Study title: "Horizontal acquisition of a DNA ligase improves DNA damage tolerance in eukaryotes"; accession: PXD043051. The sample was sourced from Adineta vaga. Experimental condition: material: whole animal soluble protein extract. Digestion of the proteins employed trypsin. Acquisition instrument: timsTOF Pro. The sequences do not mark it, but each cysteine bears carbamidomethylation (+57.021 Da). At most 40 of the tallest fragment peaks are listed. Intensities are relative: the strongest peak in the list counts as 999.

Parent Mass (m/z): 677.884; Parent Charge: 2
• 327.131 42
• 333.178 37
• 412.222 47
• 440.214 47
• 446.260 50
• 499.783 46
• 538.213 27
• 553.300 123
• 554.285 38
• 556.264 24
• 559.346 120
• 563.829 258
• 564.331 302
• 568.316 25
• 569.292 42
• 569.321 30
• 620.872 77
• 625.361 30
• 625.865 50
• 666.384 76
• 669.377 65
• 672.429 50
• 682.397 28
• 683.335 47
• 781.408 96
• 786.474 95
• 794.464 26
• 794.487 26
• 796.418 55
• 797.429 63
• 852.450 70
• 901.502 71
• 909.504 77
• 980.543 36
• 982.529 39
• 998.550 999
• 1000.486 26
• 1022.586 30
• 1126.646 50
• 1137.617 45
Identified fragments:
| m/z | ion |
|---|---|
| 333.178 | y3 |
| 446.260 | y4 |
| 559.346 | y5 |
| 672.429 | y6 |
| 786.474 | y7 |
| 901.502 | y8 |
| 998.550 | y9 |
| 499.783 | y9++ |
| 1126.646 | y10 |
| 563.829 | y10++ |
| 569.292 | b5 |
| 683.335 | b6 |
| 796.418 | b7 |
| 909.504 | b8 |
| 1022.586 | b9 |
| 1137.617 | b10 |
| 980.543 | y9-H2O |
| 669.377 | precursor-NH3++ |
| 327.131 | int PDN |
| 440.214 | int PDNI |
| 553.300 | int PDNIL |
| 666.384 | int PDNILL |
| 564.331 | y10++ iso1 |
Candidates, best first:
#1 DIKPDNILLDAK (prob. 0.50)
#2 DIKPDNLLLDAK (prob. 0.50)
These differ only by I and L, which have the same mass.